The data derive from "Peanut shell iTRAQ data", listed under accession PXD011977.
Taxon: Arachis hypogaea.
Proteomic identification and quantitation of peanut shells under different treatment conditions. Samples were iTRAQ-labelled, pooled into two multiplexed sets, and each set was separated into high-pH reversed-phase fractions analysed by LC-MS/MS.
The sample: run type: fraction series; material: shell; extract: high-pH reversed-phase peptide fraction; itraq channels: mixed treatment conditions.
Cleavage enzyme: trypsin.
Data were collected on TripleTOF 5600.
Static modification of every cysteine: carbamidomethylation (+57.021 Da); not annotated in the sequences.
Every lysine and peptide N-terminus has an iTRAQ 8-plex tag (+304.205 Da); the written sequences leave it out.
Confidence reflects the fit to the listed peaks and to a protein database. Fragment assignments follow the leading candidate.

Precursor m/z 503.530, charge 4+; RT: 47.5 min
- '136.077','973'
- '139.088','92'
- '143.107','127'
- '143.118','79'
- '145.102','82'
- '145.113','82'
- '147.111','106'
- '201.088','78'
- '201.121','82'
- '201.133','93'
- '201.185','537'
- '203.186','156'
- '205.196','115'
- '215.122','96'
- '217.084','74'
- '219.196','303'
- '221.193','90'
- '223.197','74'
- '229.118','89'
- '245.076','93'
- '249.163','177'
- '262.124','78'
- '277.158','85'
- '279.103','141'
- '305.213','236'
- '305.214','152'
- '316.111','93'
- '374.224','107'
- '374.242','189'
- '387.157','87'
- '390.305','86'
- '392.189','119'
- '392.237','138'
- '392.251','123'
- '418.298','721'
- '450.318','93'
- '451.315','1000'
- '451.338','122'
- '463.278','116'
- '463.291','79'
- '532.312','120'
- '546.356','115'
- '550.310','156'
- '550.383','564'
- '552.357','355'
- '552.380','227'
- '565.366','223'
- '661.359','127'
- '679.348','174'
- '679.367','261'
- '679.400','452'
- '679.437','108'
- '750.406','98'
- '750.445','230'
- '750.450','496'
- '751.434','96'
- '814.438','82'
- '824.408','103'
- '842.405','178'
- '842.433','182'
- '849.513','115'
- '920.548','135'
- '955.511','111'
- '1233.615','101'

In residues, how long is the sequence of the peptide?
It contains 12 residues.

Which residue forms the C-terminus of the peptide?
It is lysine (K).

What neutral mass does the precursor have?
The calculation (m/z − 1.00728) × 4 returns 2010.091 Da.

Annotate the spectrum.
136.077 (imm(Y)), 305.213 (tag ion), 392.251 (b1), 451.315 (y1), 463.278 (b2), 532.312 (b3-H2O), 550.310 (b3), 552.357 (y2), 661.359 (b4-H2O), 679.348 (b4), 824.408 (b5-H2O), 842.433 (b5), 955.511 (b6), 1233.615 (b8)

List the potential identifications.
#1 SASEYLYDILTK, 99%

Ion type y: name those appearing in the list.
y1 and y2.

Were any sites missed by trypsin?
No site was missed.

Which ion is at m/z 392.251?
m/z 392.251 is b1: the first residue (S), charge 1+.

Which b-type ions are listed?
b1, b2, b3, b4, b5, b6 and b8.